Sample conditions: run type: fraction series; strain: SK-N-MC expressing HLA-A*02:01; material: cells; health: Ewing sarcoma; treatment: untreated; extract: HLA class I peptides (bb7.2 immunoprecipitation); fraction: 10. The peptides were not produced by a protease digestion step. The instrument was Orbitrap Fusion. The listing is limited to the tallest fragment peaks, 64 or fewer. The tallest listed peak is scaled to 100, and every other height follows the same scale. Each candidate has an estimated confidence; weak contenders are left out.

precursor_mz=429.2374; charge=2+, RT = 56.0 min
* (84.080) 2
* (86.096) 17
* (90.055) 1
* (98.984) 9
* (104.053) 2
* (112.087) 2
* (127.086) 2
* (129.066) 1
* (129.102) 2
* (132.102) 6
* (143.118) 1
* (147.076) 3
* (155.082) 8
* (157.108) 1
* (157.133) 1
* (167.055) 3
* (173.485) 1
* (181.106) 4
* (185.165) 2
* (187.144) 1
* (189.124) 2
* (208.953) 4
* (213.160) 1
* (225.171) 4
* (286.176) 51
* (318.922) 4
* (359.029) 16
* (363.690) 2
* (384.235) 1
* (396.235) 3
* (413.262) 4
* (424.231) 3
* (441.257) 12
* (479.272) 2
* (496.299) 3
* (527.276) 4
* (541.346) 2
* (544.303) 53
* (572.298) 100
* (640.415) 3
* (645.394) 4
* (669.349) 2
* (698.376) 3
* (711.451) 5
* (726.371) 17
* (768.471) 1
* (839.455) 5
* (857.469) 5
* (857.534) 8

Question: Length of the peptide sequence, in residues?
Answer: Its length is 9 residues.

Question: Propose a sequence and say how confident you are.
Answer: RLGGGMPGL - 99%

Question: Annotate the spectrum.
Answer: 132.10 [y1] | 189.12 [y2] | 286.18 [y3] | 384.24 [b4] | 441.26 [b5] | 572.30 [b6] | 669.35 [b7] | 726.37 [b8] | 363.69 [b8^2+] | 424.23 [b5-NH3] | 413.26 [a5] | 544.30 [a6] | 698.38 [a8] | 857.47 [precursor] | 127.09 [internal-PG-CO] | 155.08 [internal-PG] | 86.10 [immonium L/I] | 104.05 [immonium M] | 112.09 [immonium R-NH3]

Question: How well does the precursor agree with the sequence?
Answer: The theoretical value, m/z 429.2367, yields a relative error of +1.6 ppm.

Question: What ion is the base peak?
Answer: What appears at m/z 572.298 is b6, namely the first 6 residues (RLGGGM), charge 1+.

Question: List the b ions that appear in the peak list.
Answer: b4, b5, b6, b7 and b8.